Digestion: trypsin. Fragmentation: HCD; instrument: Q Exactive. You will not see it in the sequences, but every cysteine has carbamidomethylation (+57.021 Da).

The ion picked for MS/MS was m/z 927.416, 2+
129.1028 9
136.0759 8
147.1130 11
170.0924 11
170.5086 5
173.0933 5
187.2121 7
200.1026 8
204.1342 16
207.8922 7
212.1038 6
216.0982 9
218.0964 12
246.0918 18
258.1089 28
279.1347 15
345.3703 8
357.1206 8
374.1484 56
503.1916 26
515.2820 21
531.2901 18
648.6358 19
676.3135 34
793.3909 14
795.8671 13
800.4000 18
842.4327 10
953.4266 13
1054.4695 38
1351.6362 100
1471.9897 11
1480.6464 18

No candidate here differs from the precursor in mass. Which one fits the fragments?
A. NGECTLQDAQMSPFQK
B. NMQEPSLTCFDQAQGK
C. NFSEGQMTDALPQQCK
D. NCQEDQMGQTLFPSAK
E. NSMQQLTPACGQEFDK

B

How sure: firm, 99%
Assigned peaks:
ion	m/z
y1-H2O	129.1028
y1	147.1130
int. QA	200.1026
y2	204.1342
a2	218.0964
b2	246.0918
int. QE	258.1089
b3-NH3	357.1206
b3	374.1484
b4	503.1916
y5	531.2901
y12^2	676.3135
y7	793.3909
y14-H2O^2	795.8671
y8	953.4266
y9	1054.4695
y12	1351.6362
y13	1480.6464